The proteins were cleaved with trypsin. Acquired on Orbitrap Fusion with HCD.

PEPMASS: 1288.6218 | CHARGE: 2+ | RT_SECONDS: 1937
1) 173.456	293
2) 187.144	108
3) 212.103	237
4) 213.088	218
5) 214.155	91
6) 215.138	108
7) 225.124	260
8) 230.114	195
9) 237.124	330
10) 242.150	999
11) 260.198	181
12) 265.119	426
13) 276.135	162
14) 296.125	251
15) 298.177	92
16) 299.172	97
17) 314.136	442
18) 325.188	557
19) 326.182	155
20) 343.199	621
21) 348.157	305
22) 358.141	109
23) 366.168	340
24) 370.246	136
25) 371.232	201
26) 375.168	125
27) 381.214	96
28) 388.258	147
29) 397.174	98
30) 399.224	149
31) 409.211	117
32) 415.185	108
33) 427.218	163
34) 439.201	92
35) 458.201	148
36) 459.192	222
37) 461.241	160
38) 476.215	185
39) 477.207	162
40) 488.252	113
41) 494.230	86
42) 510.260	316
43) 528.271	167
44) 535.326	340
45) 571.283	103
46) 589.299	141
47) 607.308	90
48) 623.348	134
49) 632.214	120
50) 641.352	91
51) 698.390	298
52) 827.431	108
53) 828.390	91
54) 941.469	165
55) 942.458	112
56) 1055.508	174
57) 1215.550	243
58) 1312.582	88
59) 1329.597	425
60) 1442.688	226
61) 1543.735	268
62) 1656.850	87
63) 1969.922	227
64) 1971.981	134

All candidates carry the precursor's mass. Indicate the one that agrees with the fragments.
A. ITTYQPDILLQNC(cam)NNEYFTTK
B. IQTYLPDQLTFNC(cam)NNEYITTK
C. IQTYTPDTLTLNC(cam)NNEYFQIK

The peptide is IQTYTPDTLTLNC(cam)NNEYFQIK (C). Ion matches (b and y): 3 for A, 2 for B and 15 for C.

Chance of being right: 0.99
Peak assignments:
* 242.150 = b2
* 343.199 = b3
* 325.188 = b3-H2O
* 314.136 = internal TPD
* 265.119 = internal TY
* 1329.597 = y10
* 366.168 = internal TYT
* 535.326 = y4
* 237.124 = internal TY-CO
* 348.157 = internal TYT-H2O
* 698.390 = y5
* 1543.735 = y12
* 225.124 = b2-NH3
* 296.125 = internal TPD-H2O
* 1215.550 = y9
* 212.103 = internal QT-H2O
* 1969.922 = y16
* 1442.688 = y11
* 213.088 = internal PD
* 371.232 = y3-NH3
* 230.114 = internal QT
* 260.198 = y2
* 1055.508 = y8
* 528.271 = internal PDTLT
* 941.469 = y7
* 427.218 = internal PDTL
* 276.135 = internal FQ
* 388.258 = y3
* 589.299 = b5-H2O
* 370.246 = y3-H2O
* 488.252 = b4-H2O
* 415.185 = internal TPDT
* 827.431 = y6
* 187.144 = internal TL-CO
* 215.138 = internal TL
* 439.201 = internal YFQ
* 214.155 = a2
* 641.352 = internal PDTLTL
* 607.308 = b5
* 1312.582 = y10-NH3